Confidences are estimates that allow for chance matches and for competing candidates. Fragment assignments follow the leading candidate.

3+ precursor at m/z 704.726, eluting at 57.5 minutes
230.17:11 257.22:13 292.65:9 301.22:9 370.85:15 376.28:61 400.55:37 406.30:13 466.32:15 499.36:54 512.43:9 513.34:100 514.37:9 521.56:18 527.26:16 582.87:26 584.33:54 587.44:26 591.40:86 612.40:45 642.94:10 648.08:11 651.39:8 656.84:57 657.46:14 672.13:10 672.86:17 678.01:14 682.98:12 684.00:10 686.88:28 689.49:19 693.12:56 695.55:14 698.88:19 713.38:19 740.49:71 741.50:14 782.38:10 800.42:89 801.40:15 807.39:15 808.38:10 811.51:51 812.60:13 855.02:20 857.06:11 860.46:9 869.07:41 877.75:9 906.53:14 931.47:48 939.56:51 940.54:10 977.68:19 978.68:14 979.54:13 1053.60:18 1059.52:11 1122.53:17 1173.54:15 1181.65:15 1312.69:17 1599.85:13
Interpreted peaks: 376.28 y1; 513.34 y2; 257.22 y2++; 584.33 y3; 292.65 y3++; 713.38 y4; 800.42 y5; 931.47 y6; 466.32 y6++; 1059.52 y7; 1173.54 y8; 587.44 y8++; 651.39 y9++; 686.88 y10++; 807.39 y12++; 857.06 y13++; 906.53 y14++; 301.22 b1; 499.36 b3; 612.40 b4; 740.49 b5; 370.85 b5++; 811.51 b6; 939.56 b7; 1053.60 b8; 527.26 b8++; 1181.65 b9; 591.40 b9++; 1312.69 b10; 656.84 b10++; 1599.85 b13; 869.07 b14++; 782.38 y5-H2O; 678.01 y10-H2O++; 648.08 b10-H2O++; 698.88 prec-H2O+++; 514.37 y2 isotope; 741.50 b5 isotope; 801.40 y5 isotope; 812.60 b6 isotope; 940.54 b7 isotope
ID: [+229.1629]-AVVLQAQNQMSEAHK[+229.1629] - confident, 99%
Modifications: a TMT 6/10/11-plex tag on the N-terminus and a TMT 6/10/11-plex tag on K15
Chemical formula: C85[13C]8H156N24[15N]2O27S
Monoisotopic mass: 2111.1563 Da
Backbone bonds with an ion: 14 of 14
Protein: Anaphase-promoting complex subunit 5 (ANAPC5, Q9UJX4)
Organism: Homo sapiens
Observed mass: 2111.156 Da
Order taken from the database: none

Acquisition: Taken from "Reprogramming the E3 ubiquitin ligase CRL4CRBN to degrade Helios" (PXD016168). This one is from Homo sapiens. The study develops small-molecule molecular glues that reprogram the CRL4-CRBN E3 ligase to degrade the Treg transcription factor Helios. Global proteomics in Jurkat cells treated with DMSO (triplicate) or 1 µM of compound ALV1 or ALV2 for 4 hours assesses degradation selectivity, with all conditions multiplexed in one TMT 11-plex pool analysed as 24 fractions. Experimental condition: run type: fraction series; strain: Jurkat; material: cells; health: T-cell acute lymphoblastic leukemia cell line; time: 4 hours; tmt channels: vehicle (DMSO) x3, ALV1 1 µM, ALV2 1 µM; fraction: 2. Digestion of the proteins employed trypsin. Fragmentation was carried out by CID, with Orbitrap Fusion Lumos as the instrument. Expect fragment mass errors of up to 0.5 m/z.